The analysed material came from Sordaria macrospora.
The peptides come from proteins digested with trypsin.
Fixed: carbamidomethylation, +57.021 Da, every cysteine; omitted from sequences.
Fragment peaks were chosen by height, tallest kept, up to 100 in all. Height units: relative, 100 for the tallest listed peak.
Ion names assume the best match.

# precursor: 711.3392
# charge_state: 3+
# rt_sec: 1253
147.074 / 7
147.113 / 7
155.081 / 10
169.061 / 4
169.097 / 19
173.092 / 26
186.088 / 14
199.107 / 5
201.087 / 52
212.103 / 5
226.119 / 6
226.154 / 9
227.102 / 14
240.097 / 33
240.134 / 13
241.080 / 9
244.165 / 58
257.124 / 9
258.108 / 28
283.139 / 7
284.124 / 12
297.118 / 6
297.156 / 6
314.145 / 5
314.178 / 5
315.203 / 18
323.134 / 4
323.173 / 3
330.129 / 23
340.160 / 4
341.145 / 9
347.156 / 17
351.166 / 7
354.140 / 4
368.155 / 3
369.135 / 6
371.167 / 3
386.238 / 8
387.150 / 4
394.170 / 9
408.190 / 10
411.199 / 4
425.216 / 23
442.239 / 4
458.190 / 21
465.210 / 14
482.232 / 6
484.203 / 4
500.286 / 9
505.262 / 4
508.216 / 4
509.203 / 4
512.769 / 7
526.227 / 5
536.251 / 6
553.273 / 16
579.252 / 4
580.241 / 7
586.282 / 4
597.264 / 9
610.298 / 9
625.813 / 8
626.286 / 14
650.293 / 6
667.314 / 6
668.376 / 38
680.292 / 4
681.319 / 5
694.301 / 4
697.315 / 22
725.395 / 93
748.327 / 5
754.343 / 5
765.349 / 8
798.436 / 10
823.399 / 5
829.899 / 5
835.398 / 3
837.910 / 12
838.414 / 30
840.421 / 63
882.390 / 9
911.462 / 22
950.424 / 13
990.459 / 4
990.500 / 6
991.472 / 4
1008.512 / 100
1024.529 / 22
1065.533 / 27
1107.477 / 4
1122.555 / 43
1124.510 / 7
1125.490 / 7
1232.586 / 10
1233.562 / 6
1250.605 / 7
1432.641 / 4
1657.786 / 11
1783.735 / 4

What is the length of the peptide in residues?
23 residues long.

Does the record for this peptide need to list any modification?
The answer is no.

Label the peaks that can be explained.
[(147.113, "y1"), (244.165, "y2"), (315.203, "y3"), (386.238, "y4"), (500.286, "y5"), (668.376, "y7"), (725.395, "y8"), (840.421, "y9"), (911.462, "y10"), (1008.512, "y11"), (1065.533, "y12"), (1122.555, "y13"), (1250.605, "y14"), (625.813, "y14++"), (837.910, "y19++"), (201.087, "b2"), (330.129, "b3"), (458.190, "b4"), (626.286, "b6"), (697.315, "b7"), (754.343, "b8"), (882.390, "b9"), (1124.510, "b12"), (226.154, "y2-H2O"), (823.399, "y9-NH3"), (990.500, "y11-H2O"), (991.472, "y11-NH3"), (553.273, "y13-NH3++"), (1232.586, "y14-H2O"), (681.319, "y15-NH3++"), (1657.786, "y19-NH3"), (680.292, "b7-NH3"), (1107.477, "b12-NH3"), (173.092, "a2"), (155.081, "int GP"), (169.097, "int PA"), (186.088, "int GQ"), (212.103, "int GGP"), (226.119, "int QP"), (240.097, "int EQ-H2O"), (240.134, "int PAA"), (257.124, "int QQ"), (258.108, "int EQ"), (283.139, "int PAN"), (284.124, "int PAD"), (297.156, "int QPA"), (314.145, "int GQQ"), (340.160, "int QGGP"), (341.145, "int GPAD"), (371.167, "int GQQG"), (387.150, "int EEQ"), (425.216, "int PAAGQ"), (484.203, "int EEQP")]

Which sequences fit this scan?
AEEQPAAGQQGGPADGPANAAPK
Estimated confidence: secure, 99%

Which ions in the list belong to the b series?
b2, b3, b4, b6, b7, b8, b9 and b12.

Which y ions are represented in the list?
y1, y2, y3, y4, y5, y7, y8, y9, y10, y11, y12, y13, y14 and y19.